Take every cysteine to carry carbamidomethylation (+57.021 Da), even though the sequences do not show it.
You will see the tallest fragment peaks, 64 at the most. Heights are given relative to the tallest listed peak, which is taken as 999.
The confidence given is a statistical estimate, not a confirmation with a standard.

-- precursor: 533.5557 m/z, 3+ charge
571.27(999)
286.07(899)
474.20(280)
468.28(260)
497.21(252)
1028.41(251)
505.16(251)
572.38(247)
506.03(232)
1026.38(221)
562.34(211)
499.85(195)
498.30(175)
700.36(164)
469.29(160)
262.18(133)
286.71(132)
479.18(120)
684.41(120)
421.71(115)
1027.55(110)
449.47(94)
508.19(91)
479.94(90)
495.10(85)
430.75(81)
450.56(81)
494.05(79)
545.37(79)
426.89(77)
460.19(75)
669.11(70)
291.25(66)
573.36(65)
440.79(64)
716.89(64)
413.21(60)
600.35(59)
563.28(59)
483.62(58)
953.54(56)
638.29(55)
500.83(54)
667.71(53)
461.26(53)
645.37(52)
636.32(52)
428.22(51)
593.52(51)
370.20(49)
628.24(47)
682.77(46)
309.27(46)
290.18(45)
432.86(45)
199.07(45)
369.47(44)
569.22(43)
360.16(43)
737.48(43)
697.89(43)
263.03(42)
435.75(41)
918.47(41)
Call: KYW[Dioxidation]NDCEPPDSR
P(correct): 70%
Neutral mass: 1597.645 Da
Marked peaks: 571.27 y5, 286.07 y5 2+, 474.20 y4, 1028.41 b7, 572.38 y5 M+1, 700.36 y6, 262.18 y2, 479.18 y8-H2O 2+, 421.71 y7-H2O 2+, 430.75 y7 2+, 545.37 y9 2+, 370.20 b5 2+, 360.16 y3-NH3

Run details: The sample was prepared from Homo sapiens. Conditions of this sample: material: blood plasma, immunodepleted of 14 abundant proteins. The proteins had been digested by trypsin. Acquired on LTQ Orbitrap Elite with CID. Fragment tolerance: 0.5 m/z.